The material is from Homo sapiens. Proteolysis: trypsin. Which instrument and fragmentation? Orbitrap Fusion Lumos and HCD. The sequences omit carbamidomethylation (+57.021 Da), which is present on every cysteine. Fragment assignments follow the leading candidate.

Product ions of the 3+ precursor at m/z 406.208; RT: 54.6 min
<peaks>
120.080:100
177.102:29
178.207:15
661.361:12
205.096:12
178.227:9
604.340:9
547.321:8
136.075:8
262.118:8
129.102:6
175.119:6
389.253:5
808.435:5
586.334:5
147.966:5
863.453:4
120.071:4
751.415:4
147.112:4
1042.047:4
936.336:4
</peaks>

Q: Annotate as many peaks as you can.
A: 147.112: y1, 389.253: y2, 547.321: y4, 604.340: y5, 661.361: y6, 808.435: y7, 205.096: b2, 129.102: y1-H2O, 586.334: y5-H2O, 177.102: a2, 262.118: internal-GFG, 120.080: Imm-F

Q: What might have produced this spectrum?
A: FGFGFGGTGK(gg)K, probability 0.98

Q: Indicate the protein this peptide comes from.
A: ATP-dependent RNA helicase DDX1 (DDX1, Q92499), residues 163 to 173.

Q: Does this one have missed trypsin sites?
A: None present.

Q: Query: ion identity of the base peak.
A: m/z 120.080 is labelled Imm-F, which refers to the immonium ion of phenylalanine.

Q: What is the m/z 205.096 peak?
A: mz=205.096; ion=b2; description=the first 2 residues (FG), charge 1+